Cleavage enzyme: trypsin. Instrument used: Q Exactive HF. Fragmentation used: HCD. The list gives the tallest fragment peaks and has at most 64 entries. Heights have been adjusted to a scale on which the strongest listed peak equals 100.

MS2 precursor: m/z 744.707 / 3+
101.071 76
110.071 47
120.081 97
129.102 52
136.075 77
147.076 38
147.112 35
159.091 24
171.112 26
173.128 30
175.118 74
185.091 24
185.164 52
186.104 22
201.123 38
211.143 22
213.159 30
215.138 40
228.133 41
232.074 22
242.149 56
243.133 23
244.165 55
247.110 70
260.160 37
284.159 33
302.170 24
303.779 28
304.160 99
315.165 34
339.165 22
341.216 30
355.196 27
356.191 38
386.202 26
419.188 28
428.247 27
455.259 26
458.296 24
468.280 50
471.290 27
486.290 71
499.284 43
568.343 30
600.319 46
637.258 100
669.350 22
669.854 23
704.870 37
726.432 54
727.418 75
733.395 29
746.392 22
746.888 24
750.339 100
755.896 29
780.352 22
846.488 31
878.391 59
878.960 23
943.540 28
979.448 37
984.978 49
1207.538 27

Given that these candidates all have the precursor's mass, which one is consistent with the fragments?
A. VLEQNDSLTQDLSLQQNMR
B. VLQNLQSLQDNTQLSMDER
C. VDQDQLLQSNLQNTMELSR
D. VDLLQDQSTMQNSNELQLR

Which one? B, VLQNLQSLQDNTQLSMDER. Tally of matched b and y ions: 2 for A, 11 for B, 1 for C and 1 for D.

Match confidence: probable, 90%
Peak annotations: imm(Q) 101.071, y1 175.118, a2 185.164, b2 213.159, y2 304.160, b3 341.216, internal-LQN 356.191, y3 419.188, b4 455.259, b5 568.343, y5 637.258, y6 750.339, y7 878.391, y8 979.448